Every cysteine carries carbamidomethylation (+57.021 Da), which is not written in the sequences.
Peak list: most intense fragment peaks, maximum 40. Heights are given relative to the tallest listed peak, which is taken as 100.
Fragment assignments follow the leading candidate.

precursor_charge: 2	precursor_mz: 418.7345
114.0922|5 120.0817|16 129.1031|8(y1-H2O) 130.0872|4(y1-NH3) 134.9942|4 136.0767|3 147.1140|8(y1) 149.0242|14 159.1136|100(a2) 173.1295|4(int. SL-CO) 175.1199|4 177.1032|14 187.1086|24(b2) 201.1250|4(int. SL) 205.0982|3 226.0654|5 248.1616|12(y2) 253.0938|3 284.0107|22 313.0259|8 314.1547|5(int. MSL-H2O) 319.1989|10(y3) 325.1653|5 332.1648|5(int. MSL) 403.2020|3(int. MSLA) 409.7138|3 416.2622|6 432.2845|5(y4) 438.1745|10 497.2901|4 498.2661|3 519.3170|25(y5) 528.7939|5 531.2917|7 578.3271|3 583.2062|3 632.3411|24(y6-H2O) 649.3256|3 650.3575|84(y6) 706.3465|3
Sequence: SVMSLATK (prob. 99%)
Chemical formula: C35H65N9O12S | Calculated monoisotopic mass: 835.4473 Da | Bond coverage: 6 of 7 | Protein match: HAUS augmin-like complex subunit 7 (HAUS7, Q99871) | Residues: 344-351 | Organism: Homo sapiens | Neutral mass: 835.454 Da | Order taken from the database: S1-V2

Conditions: The material is from Homo sapiens. Fragment ions were generated by HCD.